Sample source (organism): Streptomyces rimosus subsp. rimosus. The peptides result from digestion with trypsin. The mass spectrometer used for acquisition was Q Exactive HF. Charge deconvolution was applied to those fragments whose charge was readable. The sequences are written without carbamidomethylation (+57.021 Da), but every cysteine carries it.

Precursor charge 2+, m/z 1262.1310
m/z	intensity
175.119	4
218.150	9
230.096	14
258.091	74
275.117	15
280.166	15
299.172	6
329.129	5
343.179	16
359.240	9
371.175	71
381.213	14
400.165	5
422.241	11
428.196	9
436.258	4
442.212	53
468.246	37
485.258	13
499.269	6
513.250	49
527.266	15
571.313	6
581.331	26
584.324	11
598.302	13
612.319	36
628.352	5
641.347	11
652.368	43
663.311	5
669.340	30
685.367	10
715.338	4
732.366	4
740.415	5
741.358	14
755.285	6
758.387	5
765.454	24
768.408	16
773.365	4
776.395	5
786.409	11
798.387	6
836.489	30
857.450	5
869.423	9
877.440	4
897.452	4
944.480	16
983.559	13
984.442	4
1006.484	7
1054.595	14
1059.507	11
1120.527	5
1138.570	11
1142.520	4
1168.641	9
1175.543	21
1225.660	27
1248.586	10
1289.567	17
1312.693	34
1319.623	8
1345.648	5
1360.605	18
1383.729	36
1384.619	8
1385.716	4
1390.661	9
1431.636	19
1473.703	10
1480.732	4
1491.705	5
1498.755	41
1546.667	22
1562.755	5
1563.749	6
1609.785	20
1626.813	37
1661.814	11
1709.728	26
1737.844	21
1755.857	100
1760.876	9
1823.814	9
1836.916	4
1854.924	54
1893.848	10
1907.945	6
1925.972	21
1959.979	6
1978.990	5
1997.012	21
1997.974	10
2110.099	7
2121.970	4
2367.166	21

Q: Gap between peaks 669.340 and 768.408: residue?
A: The gap is 99.068, which matches valine (V), residue mass 99.068.

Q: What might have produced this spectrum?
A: GVPCIAAVEQDASGNAFALALSYAK [near certain]

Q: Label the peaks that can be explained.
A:
| m/z | ion |
|---|---|
| 218.150 | y2 |
| 230.096 | internal-PC-CO |
| 258.091 | internal-PC |
| 371.175 | internal-PCI |
| 381.213 | y3 |
| 442.212 | internal-PCIA |
| 468.246 | y4 |
| 499.269 | a5 |
| 513.250 | internal-PCIAA |
| 527.266 | b5 |
| 581.331 | y5 |
| 598.302 | b6 |
| 612.319 | internal-PCIAAV |
| 641.347 | a7 |
| 652.368 | y6 |
| 669.340 | b7 |
| 740.415 | a8 |
| 765.454 | y7 |
| 768.408 | b8 |
| 836.489 | y8 |
| 869.423 | y17-H2O++ |
| 897.452 | b9 |
| 983.559 | y9 |
| 1054.595 | y10 |
| 1168.641 | y11 |
| 1225.660 | y12 |
| 1312.693 | y13 |
| 1383.729 | y14 |
| 1498.755 | y15 |
| 1609.785 | y16-NH3 |
| 1626.813 | y16 |
| 1737.844 | y17-H2O |
| 1755.857 | y17 |
| 1836.916 | y18-H2O |
| 1854.924 | y18 |
| 1907.945 | y19-H2O |
| 1925.972 | y19 |
| 1978.990 | y20-H2O |
| 1997.012 | y20 |
| 2110.099 | y21 |
| 2367.166 | y23 |

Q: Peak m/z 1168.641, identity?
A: The ion at m/z 1168.641 is y11, corresponding to the last 11 residues (NAFALALSYAK), charge 1+.

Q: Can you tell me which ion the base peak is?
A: The peak at m/z 1755.857 comes from y17, that is, the last 17 residues (EQDASGNAFALALSYAK), charge 1+.